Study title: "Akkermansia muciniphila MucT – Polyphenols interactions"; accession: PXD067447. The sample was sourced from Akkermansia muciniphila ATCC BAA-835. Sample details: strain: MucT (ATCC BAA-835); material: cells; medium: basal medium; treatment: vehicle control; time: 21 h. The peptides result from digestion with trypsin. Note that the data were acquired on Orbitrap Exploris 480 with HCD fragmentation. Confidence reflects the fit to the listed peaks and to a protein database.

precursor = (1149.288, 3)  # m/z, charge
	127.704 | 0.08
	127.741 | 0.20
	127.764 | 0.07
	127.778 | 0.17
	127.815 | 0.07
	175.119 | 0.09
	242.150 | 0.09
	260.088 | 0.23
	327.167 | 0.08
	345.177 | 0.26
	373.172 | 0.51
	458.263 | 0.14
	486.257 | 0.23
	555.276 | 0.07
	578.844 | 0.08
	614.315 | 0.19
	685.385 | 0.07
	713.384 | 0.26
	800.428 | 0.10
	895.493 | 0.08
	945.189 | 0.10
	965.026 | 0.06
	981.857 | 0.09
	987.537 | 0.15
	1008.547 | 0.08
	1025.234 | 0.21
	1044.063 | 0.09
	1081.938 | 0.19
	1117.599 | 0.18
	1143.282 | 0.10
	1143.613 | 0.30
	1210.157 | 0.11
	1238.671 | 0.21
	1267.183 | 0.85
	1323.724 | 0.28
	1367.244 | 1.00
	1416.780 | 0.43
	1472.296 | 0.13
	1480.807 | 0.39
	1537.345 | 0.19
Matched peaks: y1 +R = 175.12 | y11^2+ = 578.84 | y20^2+ = 965.03 | y21^2+ +S = 1008.55 | y22^2+ +A = 1044.06 | y23^2+ +F = 1117.60 | y25^2+ +GK = 1210.16 | y26^2+ +G = 1238.67 | y27^2+ +G = 1267.18 | y28^2+ +I = 1323.72 | y29^2+ +S = 1367.24 | y30^2+ +V = 1416.78 | y31^2+ +Q = 1480.81 | y32^2+ +I = 1537.35 | y34^3+ +GI = 1081.94 | b3 +SDG = 260.09 | b4 +I = 373.17 | b5 +I = 486.26 | b6 +Q = 614.32 | b7 +V = 713.38 | b9-H2O = 895.49 | a4 = 345.18 | a5 = 458.26 | a7 = 685.39 | parent-H2O^3+ = 1143.28 | parent-NH3^3+ = 1143.61 | int(IQ) = 242.15
Hits: {"SDGIIQVSIGGGKFASGSSVGNSALGAIVLAEATRR": "very likely, 90%"}
Modified residues: none
Molecular formula: C147H249N45O50
Calculated mass: 3444.8325 Da
Intensity explained: 81%
Backbone bonds with an ion: 16 of 35
Protein: Fructose-bisphosphate aldolase (Amuc_0721, B2UQ23)
Residues whose order the peaks leave open: S1-D2, G12-K13, G17-L25, G26-R35